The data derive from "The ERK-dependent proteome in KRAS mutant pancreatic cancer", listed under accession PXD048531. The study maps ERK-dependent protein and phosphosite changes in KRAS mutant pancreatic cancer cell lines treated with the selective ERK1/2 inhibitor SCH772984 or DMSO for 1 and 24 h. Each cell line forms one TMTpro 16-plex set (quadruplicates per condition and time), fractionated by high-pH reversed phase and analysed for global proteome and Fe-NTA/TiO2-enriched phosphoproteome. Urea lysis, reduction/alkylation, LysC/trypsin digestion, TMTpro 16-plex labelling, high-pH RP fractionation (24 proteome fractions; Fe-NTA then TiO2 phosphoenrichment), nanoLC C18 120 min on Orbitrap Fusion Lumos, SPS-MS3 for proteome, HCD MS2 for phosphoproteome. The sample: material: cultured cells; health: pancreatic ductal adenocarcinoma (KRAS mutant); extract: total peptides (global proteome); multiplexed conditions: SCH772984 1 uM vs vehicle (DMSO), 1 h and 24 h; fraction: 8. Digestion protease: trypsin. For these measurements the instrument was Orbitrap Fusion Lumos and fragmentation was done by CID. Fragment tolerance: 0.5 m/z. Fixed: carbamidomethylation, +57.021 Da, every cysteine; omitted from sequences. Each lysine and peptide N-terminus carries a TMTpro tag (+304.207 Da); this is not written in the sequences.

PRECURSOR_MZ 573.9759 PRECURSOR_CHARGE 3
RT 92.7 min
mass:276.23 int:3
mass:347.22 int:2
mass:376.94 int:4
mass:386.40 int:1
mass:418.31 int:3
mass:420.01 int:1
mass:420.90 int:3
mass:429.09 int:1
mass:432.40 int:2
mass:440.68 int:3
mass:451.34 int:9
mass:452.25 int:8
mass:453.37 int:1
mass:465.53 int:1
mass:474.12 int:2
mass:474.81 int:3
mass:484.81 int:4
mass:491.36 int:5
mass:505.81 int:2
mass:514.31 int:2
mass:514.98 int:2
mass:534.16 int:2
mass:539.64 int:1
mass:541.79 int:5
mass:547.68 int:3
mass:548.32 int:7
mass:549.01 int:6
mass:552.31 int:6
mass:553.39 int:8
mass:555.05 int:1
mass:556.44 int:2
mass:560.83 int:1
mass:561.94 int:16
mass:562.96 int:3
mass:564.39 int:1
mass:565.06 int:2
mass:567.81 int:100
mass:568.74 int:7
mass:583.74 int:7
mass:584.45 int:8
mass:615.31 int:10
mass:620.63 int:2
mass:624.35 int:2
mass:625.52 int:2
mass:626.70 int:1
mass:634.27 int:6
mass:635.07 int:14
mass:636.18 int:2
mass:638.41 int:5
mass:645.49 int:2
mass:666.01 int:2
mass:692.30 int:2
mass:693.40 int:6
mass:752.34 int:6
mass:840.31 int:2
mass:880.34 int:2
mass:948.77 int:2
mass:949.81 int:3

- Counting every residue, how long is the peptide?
  Its length is 11 residues.

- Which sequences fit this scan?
  IFQFQNFTNTR, 0.99

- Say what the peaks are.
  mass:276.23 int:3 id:y2
mass:347.22 int:2 id:?
mass:376.94 int:4 id:y6^2
mass:386.40 int:1 id:?
mass:418.31 int:3 id:b1
mass:420.01 int:1 id:?
mass:420.90 int:3 id:?
mass:429.09 int:1 id:?
mass:432.40 int:2 id:?
mass:440.68 int:3 id:y7^2
mass:451.34 int:9 id:?
mass:452.25 int:8 id:?
mass:453.37 int:1 id:?
mass:465.53 int:1 id:?
mass:474.12 int:2 id:?
mass:474.81 int:3 id:?
mass:484.81 int:4 id:b5^2
mass:491.36 int:5 id:y4
mass:505.81 int:2 id:?
mass:514.31 int:2 id:y8^2
mass:514.98 int:2 id:?
mass:534.16 int:2 id:?
mass:539.64 int:1 id:?
mass:541.79 int:5 id:?
mass:547.68 int:3 id:?
mass:548.32 int:7 id:?
mass:549.01 int:6 id:?
mass:552.31 int:6 id:?
mass:553.39 int:8 id:?
mass:555.05 int:1 id:?
mass:556.44 int:2 id:?
mass:560.83 int:1 id:?
mass:561.94 int:16 id:?
mass:562.96 int:3 id:?
mass:564.39 int:1 id:?
mass:565.06 int:2 id:?
mass:567.81 int:100 id:p-H2O^3
mass:568.74 int:7 id:?
mass:583.74 int:7 id:?
mass:584.45 int:8 id:?
mass:615.31 int:10 id:b7^2
mass:620.63 int:2 id:?
mass:624.35 int:2 id:?
mass:625.52 int:2 id:?
mass:626.70 int:1 id:?
mass:634.27 int:6 id:?
mass:635.07 int:14 id:?
mass:636.18 int:2 id:?
mass:638.41 int:5 id:y5
mass:645.49 int:2 id:?
mass:666.01 int:2 id:?
mass:692.30 int:2 id:?
mass:693.40 int:6 id:b3
mass:752.34 int:6 id:y6
mass:840.31 int:2 id:?
mass:880.34 int:2 id:?
mass:948.77 int:2 id:?
mass:949.81 int:3 id:?

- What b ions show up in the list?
  b1, b3, b5 and b7.

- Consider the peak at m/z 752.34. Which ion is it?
  m/z 752.34 is y6: the last 6 residues (NFTNTR), charge 1+.

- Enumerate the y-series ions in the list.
  y2, y4, y5, y6, y7 and y8.

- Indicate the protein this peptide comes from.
  Pre-rRNA-processing protein TSR1 homolog (TSR1, Q2NL82), residues 527 to 537.